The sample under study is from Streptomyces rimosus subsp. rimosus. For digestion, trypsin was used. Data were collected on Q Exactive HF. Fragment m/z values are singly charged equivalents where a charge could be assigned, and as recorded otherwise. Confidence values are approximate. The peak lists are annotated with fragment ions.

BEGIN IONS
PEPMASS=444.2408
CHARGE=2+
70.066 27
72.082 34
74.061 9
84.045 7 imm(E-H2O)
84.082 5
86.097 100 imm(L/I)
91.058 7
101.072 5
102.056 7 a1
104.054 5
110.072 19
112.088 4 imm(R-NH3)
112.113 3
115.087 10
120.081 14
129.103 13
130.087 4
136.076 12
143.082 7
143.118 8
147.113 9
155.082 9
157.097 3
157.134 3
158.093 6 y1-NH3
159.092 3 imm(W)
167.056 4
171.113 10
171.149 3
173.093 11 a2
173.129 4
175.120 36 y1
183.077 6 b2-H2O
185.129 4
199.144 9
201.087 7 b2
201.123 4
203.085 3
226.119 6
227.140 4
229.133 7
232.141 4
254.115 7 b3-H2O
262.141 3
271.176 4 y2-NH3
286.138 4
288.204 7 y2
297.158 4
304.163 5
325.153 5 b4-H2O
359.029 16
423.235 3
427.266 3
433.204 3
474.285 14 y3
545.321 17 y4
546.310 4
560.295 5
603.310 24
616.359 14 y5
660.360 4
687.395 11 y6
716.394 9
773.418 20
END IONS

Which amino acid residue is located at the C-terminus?
Arginine [R].

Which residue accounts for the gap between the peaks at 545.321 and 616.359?
Here the gap is 71.038, a match for alanine (A) with its residue mass of 71.037.

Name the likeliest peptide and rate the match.
EAAAAWLR [0.99]

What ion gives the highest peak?
Ion imm(L/I) is the peak at m/z 86.097: the immonium ion of leucine or isoleucine.

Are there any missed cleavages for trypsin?
It has none.

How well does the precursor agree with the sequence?
The error is +1.1 ppm relative to the theoretical m/z of 444.2403.